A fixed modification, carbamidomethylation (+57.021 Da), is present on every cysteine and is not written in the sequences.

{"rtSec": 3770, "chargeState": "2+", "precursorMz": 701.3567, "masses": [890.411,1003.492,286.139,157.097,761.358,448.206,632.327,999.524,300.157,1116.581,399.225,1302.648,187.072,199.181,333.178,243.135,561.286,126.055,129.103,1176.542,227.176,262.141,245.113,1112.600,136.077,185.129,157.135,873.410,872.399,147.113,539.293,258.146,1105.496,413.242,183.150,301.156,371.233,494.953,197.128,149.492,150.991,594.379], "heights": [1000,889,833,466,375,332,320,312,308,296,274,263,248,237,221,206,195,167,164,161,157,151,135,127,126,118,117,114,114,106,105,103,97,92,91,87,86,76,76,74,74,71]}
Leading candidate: VGELLEEAIDADK (99%)
PTMs: none
Chemical formula: C60H100N14O24
Theoretical neutral mass: 1400.7035 Da
Precursor mass error: -3.3 ppm
Intensity explained: 77%
Source protein: DNA, SC011 (AO090011000198, Q2U128)
Peak assignments:
129.103: a2
147.113: y1
157.097: b2
157.135: int AI-CO
185.129: int AI
187.072: int GE
199.181: int LL-CO
227.176: int LL
243.135: int EL
245.113: y2-NH3
258.146: a3
262.141: y2
286.139: b3
300.157: int GEL
333.178: y3
399.225: b4
413.242: int GELL
448.206: y4
561.286: y5
632.327: y6
872.399: y8-H2O
890.411: y8
1003.492: y9
1116.581: y10
1302.648: y12

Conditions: Species listed for the study: Lathyrus oleraceus and Aspergillus oryzae RIB40. The sample: material: aqueous extract of colonized pea; time: 7 days; medium: whole yellow pea (solid-state fermentation). Digest: trypsin. Acquired on Orbitrap Exploris 480.